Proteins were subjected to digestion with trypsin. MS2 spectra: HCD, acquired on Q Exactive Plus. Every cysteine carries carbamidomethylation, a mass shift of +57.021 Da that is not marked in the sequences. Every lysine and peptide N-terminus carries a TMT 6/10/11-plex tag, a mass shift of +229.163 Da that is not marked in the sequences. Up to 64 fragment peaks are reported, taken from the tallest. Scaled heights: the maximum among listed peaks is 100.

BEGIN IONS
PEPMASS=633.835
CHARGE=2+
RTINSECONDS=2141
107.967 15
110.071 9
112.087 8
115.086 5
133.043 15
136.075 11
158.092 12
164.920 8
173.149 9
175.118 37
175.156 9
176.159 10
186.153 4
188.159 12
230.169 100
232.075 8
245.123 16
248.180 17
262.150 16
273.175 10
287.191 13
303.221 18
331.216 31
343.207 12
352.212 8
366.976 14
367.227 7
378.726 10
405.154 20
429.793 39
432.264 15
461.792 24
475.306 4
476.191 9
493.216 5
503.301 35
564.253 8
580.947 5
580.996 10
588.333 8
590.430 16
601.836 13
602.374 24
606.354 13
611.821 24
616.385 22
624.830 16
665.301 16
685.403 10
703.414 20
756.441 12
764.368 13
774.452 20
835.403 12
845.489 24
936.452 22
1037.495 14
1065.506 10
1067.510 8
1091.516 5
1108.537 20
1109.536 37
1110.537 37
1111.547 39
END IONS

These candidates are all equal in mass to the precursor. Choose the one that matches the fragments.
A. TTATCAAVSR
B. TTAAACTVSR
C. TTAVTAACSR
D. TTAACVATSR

C, namely TTAVTAACSR. Series b and y, matched ions: 8 for A, 8 for B, 15 for C and 8 for D.

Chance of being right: 0.99
Peak labels:
mz,ion
112.087,Imm-R-NH3
133.043,Imm-C(cam)
158.092,y1-NH3
175.118,y1
230.169,whole tag
245.123,y2-NH3
262.150,y2
303.221,a1
331.216,b1
405.154,y3-NH3
432.264,b2
475.306,a3
476.191,y4-NH3
493.216,y4
503.301,b3
564.253,y5
602.374,b4
624.830,parent-H2O++
665.301,y6
685.403,b5-H2O
703.414,b5
756.441,b6-H2O
764.368,y7
774.452,b6
835.403,y8
845.489,b7
936.452,y9